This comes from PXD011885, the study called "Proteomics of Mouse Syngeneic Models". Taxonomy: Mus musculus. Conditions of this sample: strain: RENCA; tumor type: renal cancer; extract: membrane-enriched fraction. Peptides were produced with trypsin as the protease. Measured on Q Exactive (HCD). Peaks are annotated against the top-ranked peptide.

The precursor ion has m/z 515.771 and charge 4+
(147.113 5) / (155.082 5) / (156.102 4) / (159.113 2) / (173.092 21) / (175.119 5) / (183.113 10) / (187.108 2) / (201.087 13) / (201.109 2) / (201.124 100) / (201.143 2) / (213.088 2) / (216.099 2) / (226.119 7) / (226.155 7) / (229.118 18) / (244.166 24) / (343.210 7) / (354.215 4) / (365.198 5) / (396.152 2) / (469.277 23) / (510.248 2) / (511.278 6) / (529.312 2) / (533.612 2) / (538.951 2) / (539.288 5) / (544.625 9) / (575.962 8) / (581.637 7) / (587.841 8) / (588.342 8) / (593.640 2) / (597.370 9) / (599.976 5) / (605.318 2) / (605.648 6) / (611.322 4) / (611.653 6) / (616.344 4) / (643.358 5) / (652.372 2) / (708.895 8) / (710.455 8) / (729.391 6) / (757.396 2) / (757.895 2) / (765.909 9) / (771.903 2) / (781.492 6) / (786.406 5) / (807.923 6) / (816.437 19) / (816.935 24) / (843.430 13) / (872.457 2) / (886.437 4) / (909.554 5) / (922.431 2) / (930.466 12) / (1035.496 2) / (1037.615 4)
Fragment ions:
y1	147.113
y2	244.166
y4	469.277
y5	597.370
y6	710.455
y7	781.492
y8	909.554
y9	1037.615
y10^2+	587.841
y12^2+	708.895
y13^2+	765.909
y14^2+	816.437
y14^3+	544.625
y16^3+	611.322
b2	229.118
y2-H2O	226.155
y3-H2O	354.215
y11-NH3^2+	643.358
y13-NH3^2+	757.396
y14-NH3^2+	807.923
y15-NH3^2+	872.457
a2	201.124
AE-CO internal	173.092
AE internal	201.087
TN internal	216.099
PQ internal	226.119
y10^2+ iso1	588.342
y16^3+ iso1	611.653
y13-NH3^2+ iso1	757.895
y14^2+ iso1	816.935
Proposed sequence: DLAETNNQHQQALKPQPK
Est. probability: 99%
Could also be: none in contention
Modifications: none
Formula: C87H142N28O30
Intensity explained: 71%
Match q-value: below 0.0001
Species: Mus musculus
Precursor neutral mass: 2059.055 Da
Order taken from the database: D1-L2, A3-E4, N7-Q8, P15-Q16
Further peaks fit a co-eluting peptide: VSGGPSLEQR, 2+, precursor 515.27. Ions: y1 175.119, b2 187.108, y6 729.391, y7 786.406, y8 843.430, y9 930.466